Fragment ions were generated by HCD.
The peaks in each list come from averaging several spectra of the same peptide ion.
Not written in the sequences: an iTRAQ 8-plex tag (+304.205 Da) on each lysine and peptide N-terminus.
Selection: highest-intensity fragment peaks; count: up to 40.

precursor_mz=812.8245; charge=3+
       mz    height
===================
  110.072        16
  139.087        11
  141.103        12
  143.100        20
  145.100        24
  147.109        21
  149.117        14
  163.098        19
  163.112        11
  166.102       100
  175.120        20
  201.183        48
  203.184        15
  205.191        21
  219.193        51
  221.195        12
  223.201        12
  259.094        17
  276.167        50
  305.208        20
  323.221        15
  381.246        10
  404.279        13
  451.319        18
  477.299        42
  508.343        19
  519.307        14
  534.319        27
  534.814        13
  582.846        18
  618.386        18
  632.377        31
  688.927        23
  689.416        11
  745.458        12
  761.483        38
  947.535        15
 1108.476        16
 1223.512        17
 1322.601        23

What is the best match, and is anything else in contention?
TKN(deam)NPVLIGEPGVGK
How sure: 95%

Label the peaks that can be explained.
[(305.208, "whole tag"), (381.246, "y5++"), (451.319, "y1"), (477.299, "b3++"), (508.343, "y2"), (534.319, "b4++"), (534.814, "b4++ M+1"), (582.846, "b5++"), (632.377, "b6++"), (688.927, "b7++"), (745.458, "b8++"), (761.483, "y5"), (947.535, "y7")]

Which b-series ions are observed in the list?
b3, b4, b5, b6, b7 and b8.

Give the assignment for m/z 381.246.
m/z 381.246 is assigned as y5++, that is, the last 5 residues (PGVGK), charge 2+.

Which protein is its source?
Chaperone protein ClpB (clpB, P63284), residues 198 to 212.

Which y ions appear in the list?
y1, y2, y5 and y7.